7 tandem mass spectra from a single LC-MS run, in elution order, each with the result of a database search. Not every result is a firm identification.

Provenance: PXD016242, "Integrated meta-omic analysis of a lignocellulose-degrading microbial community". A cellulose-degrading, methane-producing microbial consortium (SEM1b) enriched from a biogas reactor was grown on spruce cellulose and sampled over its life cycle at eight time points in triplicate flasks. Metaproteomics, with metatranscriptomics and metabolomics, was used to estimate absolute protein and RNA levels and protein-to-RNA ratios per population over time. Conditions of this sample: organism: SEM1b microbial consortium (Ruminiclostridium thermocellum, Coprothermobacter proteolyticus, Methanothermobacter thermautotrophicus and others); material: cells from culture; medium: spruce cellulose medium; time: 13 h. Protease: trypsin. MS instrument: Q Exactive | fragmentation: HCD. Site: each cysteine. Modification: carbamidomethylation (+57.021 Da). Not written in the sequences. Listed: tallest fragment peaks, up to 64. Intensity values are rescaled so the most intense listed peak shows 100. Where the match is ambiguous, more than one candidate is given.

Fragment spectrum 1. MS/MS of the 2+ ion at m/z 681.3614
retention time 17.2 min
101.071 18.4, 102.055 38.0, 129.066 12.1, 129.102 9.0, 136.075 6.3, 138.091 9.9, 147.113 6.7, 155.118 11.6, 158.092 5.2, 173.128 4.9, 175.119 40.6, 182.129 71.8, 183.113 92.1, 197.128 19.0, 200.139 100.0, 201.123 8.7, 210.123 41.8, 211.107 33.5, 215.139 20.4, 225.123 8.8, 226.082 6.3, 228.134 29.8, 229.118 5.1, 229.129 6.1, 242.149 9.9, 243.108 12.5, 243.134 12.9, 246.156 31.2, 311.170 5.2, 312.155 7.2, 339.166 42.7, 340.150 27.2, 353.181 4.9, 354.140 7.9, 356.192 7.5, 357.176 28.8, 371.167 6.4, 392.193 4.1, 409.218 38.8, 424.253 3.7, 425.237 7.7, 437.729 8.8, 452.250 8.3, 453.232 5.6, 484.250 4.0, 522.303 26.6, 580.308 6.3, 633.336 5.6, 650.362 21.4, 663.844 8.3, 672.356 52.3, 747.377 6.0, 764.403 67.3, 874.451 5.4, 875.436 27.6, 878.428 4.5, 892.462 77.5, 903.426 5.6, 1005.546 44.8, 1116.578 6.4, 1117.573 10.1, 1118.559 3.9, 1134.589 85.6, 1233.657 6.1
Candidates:
1. QN(deam)LLYPAEREK - toss-up, 45%
2. something else - toss-up, 55%
Interpreted peaks:
101.071	a1
102.055	immonium E
129.102	y1-18
136.075	immonium Y
147.113	y1
226.082	b2-18
339.166	b3-18
340.150	b3-17
356.192	y6-18(2+)
357.176	b3
437.729	y7-18(2+)
452.250	b4-18
453.232	b4-17
633.336	b5
672.356	parent-18(2+)
874.451	y7-18
875.436	y7-17
892.462	y7
1005.546	y8
1233.657	y10

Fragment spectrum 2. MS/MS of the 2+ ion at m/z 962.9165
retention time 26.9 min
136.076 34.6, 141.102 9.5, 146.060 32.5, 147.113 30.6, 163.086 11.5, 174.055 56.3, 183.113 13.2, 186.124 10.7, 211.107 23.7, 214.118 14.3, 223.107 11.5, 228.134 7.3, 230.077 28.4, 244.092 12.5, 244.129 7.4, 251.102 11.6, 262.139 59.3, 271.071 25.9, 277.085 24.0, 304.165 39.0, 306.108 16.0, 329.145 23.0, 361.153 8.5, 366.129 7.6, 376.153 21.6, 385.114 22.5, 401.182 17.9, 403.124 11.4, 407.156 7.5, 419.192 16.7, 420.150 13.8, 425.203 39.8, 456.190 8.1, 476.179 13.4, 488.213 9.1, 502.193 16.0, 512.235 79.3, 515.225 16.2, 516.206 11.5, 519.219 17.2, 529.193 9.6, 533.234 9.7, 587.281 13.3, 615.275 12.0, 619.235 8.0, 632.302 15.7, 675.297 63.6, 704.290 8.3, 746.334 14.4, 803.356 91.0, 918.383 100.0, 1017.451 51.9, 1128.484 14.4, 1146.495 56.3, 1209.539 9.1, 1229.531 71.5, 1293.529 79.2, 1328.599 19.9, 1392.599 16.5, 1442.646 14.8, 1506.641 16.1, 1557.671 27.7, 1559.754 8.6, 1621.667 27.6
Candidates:
1. IW(kyn)DNVM(ox)EVDGAYSYDK - very likely, 90%
Mass error: -0.6 ppm
Taxon: Acetivibrio thermocellus
Interpreted peaks:
136.076	immonium Y
147.113	y1
186.124	internal NV-28
214.118	internal NV
223.107	internal YS-28
230.077	internal DN
244.092	internal DGA
244.129	y2-18
251.102	internal YS
262.139	y2
277.085	internal M(ox)E
304.165	b2
306.108	internal W(kyn)D
329.145	internal DNV
361.153	internal NVM(ox)
366.129	internal SYD
376.153	internal VM(ox)E
401.182	b3-18
407.156	internal DGAY
419.192	b3
420.150	internal W(kyn)DN
425.203	y3
476.179	internal DNVM(ox)
512.235	y4
515.225	b4-18
516.206	b4-17
519.219	internal W(kyn)DNV
529.193	internal YSYD
533.234	b4
615.275	b5-17
632.302	b5
675.297	y5
746.334	y6
803.356	y7
918.383	y8
1017.451	y9
1128.484	y10-18
1146.495	y10
1229.531	y11-64
1293.529	y11
1328.599	y12-64
1392.599	y12
1442.646	y13-64
1506.641	y13
1557.671	y14-64
1621.667	y14

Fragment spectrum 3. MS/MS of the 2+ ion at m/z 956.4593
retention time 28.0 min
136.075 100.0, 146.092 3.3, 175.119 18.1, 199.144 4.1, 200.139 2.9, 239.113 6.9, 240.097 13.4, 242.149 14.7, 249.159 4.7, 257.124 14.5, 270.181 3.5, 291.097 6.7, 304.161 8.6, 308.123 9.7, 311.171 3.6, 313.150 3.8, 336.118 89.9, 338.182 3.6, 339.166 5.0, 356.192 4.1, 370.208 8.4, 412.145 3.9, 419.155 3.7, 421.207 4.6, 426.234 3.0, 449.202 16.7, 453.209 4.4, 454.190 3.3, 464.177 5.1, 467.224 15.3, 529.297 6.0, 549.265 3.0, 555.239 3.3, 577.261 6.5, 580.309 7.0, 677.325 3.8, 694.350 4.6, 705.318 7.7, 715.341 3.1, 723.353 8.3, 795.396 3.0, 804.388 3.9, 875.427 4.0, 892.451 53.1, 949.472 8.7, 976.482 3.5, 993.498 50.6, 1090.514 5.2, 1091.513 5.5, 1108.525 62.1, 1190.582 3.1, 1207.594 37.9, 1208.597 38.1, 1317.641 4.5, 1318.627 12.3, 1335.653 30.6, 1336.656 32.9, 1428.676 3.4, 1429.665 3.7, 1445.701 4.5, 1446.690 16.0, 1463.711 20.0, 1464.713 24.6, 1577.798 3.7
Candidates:
1. DGYIQQVDTPTNLYER - near certain, 99%
Mass error: +1.6 ppm
Taxon: Acetivibrio thermocellus
Interpreted peaks:
136.075	immonium Y
175.119	y1
242.149	internal IQ
257.124	internal QQ
304.161	y2
308.123	a3
313.150	internal PTN
336.118	b3
356.192	internal QQV
370.208	internal IQQ
421.207	a4
426.234	internal PTNL
449.202	b4
467.224	y3
549.265	a5
577.261	b5
580.309	y4
677.325	y5-17
694.350	y5
705.318	b6
723.353	y12-18(2+)
795.396	y6
804.388	b7
875.427	y7-17
892.451	y7
993.498	y8
1090.514	y9-18
1091.513	y9-18 iso1
1108.525	y9
1207.594	y10
1208.597	y10 iso1
1317.641	y11-18
1318.627	y11-17
1335.653	y11
1336.656	y11 iso1
1445.701	b13
1446.690	y12-17
1463.711	y12
1464.713	y12 iso1

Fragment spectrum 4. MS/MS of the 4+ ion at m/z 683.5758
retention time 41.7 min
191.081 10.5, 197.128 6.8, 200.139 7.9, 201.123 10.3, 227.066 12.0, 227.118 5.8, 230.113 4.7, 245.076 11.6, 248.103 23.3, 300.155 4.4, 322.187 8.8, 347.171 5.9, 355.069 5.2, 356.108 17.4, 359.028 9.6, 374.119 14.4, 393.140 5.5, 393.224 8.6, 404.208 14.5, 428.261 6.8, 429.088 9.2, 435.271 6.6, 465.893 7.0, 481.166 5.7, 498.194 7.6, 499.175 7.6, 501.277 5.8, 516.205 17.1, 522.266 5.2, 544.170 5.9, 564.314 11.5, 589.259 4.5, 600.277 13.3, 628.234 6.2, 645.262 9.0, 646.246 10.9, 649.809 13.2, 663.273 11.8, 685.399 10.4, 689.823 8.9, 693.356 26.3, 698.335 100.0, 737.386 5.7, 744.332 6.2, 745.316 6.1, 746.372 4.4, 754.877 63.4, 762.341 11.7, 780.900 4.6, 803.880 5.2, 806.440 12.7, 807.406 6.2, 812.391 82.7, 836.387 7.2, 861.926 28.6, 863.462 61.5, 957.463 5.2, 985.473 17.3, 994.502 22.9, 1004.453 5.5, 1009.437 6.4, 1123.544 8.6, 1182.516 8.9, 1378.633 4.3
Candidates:
1. TGAGNDFVGW(kyn)VDLPVNYDREEFAR - very likely, 90%
Mass error: +2.4 ppm
Taxon: Acetivibrio thermocellus
Interpreted peaks:
197.128	internal PV
230.113	b3
248.103	internal GW(kyn)
347.171	internal VGW(kyn)
393.140	internal NYD
393.224	y3
404.208	y6(2+)
465.893	y11(3+)
498.194	b6-18
499.175	b6-17
516.205	b6
522.266	y4
589.259	internal PVNYD
600.277	y9(2+)
645.262	b7-18
646.246	b7-17
649.809	y10(2+)
663.273	b7
689.823	y11-17(2+)
698.335	y11(2+)
744.332	b8-18
745.316	b8-17
754.877	y12(2+)
762.341	b8
803.880	y13-17(2+)
807.406	y6
812.391	y13(2+)
861.926	y14(2+)
985.473	y16(2+)
1009.437	b10
1182.516	y9-17
1378.633	y11-17

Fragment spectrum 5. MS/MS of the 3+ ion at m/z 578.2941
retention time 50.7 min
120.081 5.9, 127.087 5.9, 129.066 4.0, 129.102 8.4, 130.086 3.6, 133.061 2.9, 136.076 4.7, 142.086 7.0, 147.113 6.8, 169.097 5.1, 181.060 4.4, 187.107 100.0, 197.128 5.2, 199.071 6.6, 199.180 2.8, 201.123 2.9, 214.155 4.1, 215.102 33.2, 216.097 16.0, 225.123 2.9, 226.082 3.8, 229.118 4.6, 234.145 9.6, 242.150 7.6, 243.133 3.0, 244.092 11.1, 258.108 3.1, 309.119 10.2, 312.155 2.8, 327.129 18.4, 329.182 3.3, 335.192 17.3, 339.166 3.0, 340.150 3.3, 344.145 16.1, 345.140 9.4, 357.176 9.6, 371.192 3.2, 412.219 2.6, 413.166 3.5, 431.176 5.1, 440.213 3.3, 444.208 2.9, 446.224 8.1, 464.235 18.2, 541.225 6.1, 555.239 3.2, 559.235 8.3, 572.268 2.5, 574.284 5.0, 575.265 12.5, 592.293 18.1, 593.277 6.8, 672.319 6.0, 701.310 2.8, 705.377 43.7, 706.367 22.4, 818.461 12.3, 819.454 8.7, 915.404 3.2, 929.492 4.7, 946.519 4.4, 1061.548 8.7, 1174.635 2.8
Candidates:
1. DVESQIN(deam)QILQETSK - very likely, 95%
Mass error: +4.5 ppm
Taxon: Acetivibrio thermocellus
Interpreted peaks:
129.102	y1-18
130.086	y1-17
147.113	y1
187.107	a2
201.123	internal VE-28
214.155	internal QI-28
215.102	b2
216.097	internal SQ
229.118	internal VE
234.145	y2
242.150	internal QI
244.092	internal N(deam)Q
258.108	internal QE
327.129	internal ESQ-18
329.182	internal SQI
335.192	y3
344.145	b3
345.140	internal ESQ
357.176	internal QIN(deam)
371.192	internal LQE
413.166	b4-18
431.176	b4
444.208	internal VESQ
446.224	y4-18
464.235	y4
541.225	b5-18
559.235	b5
574.284	y5-18
575.265	y5-17
592.293	y5
672.319	b6
705.377	y6
818.461	y7
915.404	b8
929.492	y8-17
946.519	y8
1061.548	y9
1174.635	y10

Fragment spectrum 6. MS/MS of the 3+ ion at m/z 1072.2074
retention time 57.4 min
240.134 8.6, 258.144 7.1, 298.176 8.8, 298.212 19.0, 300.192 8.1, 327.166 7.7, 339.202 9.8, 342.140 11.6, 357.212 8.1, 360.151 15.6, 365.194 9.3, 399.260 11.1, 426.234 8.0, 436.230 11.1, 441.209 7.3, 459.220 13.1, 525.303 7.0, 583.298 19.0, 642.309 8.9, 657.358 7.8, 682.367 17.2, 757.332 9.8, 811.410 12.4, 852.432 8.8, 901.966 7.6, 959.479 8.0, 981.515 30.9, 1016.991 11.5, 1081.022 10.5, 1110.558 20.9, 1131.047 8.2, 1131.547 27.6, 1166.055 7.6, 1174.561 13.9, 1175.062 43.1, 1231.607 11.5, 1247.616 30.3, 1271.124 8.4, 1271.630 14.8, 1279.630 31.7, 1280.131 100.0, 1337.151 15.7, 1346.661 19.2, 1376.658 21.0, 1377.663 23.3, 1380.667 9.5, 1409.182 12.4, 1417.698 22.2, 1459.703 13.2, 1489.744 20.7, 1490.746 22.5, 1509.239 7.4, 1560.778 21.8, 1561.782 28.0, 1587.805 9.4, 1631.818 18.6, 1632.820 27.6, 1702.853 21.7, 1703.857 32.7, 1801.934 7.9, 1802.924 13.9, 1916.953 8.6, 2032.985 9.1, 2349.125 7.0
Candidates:
1. VVVTGSNPLSTQDDVAAALEHEGLEVFAW(kyn)R - very likely, 90%
Mass error: +1.9 ppm
Taxon: Coprothermobacter proteolyticus
Interpreted peaks:
240.134	internal VTG-18
258.144	internal VTG
298.176	internal PLS
298.212	b3
300.192	internal VVT
357.212	internal VVTG
360.151	internal TGSN
365.194	y2
399.260	b4
436.230	y3
525.303	b6-18
583.298	y4
642.309	internal PLSTQD
657.358	b7
682.367	y5
811.410	y6
981.515	y8
1110.558	y9
1131.047	y20(2+)
1166.055	y21-17(2+)
1174.561	y21(2+)
1247.616	y10
1271.124	y23-17(2+)
1271.630	y23-17(2+) iso1
1279.630	y23(2+)
1376.658	y11
1377.663	y11 iso1
1489.744	y12
1490.746	y12 iso1
1560.778	y13
1561.782	y13 iso1
1631.818	y14
1632.820	y14 iso1
1702.853	y15
1703.857	y15 iso1
1801.934	y16
1802.924	y16 iso1
1916.953	y17

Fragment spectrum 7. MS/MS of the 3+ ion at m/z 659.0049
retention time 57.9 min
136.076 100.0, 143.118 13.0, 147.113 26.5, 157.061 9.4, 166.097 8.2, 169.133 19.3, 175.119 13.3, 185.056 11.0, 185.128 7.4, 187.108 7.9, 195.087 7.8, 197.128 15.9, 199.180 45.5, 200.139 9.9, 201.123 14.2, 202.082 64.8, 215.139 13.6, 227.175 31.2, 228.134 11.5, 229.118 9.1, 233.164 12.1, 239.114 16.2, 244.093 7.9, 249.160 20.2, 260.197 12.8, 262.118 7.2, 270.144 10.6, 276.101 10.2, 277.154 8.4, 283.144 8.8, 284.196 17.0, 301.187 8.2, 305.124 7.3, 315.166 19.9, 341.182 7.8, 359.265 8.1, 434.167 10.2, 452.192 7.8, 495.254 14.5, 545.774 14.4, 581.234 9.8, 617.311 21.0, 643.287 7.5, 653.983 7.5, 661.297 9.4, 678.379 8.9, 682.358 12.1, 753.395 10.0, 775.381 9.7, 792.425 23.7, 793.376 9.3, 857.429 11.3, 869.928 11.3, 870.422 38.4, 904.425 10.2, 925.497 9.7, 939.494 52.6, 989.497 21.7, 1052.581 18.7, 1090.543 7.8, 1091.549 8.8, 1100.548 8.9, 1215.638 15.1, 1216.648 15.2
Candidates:
1. SNLASMGVYIFNW(kyn)EVLK - very likely, 85%
2. something else - long shot, 15%
Mass error: +0.4 ppm
Taxon: Acetivibrio thermocellus
Interpreted peaks:
136.076	immonium Y
147.113	y1
185.056	b2-17
202.082	b2
260.197	y2
276.101	internal SMG
315.166	b3
359.265	y3
434.167	internal NW(kyn)E
452.192	internal FNW(kyn)
581.234	internal FNW(kyn)E
643.287	b7-18
661.297	b7
678.379	y5
792.425	y6
939.494	y7
1052.581	y8
1215.638	y9
1216.648	y9 iso1